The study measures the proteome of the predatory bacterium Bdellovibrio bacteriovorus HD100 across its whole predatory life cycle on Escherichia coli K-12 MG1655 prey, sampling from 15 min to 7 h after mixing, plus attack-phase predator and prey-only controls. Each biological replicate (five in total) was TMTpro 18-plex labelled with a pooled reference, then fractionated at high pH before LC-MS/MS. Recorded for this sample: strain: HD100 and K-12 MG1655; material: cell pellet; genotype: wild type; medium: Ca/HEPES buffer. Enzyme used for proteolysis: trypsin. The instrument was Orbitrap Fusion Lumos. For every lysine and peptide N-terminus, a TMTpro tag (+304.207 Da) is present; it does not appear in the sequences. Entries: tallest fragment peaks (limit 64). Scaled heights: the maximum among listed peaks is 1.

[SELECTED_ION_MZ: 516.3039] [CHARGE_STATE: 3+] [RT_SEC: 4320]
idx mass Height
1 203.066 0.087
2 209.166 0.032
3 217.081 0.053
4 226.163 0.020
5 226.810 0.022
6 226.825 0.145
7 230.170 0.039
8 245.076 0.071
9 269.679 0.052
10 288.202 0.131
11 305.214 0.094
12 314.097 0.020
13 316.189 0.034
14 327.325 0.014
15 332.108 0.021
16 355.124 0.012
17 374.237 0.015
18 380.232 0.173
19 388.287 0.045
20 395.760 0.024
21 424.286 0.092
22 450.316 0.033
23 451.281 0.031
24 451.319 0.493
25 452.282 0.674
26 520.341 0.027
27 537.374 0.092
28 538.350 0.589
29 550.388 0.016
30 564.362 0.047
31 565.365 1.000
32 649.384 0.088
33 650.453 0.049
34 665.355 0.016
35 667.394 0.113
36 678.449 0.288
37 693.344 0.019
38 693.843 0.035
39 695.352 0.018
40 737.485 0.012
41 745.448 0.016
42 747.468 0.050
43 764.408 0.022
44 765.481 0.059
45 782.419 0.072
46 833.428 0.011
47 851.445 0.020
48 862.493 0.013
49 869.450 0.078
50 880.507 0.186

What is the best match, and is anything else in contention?
- FLLSDESK, probability 0.99

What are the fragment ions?
ion	m/z
int SD	203.07
int ES	217.08
y_1++	226.16
int DE	245.08
y_2++	269.68
whole tag	305.21
int SDE-H2O	314.10
int SDE	332.11
a_1	424.29
y_1	451.32
b_1	452.28
y_2-H2O	520.34
a_2	537.37
y_2	538.35
b_2	565.37
y_3-H2O	649.38
a_3	650.45
y_3	667.39
b_3	678.45
a_4	737.49
b_4-H2O	747.47
y_4-H2O	764.41
b_4	765.48
y_4	782.42
y_5-H2O	851.45
b_5-H2O	862.49
y_5	869.45
b_5	880.51

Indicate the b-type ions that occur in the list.
b1, b2, b3, b4 and b5.

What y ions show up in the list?
y1, y2, y3, y4 and y5.

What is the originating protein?
3-oxoacyl-[acyl-carrier-protein] reductase (B9G79_09045, A0A1Z3N8A1), residues 226 to 233 (not unique: other genes encoding it, 3).

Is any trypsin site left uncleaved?
No.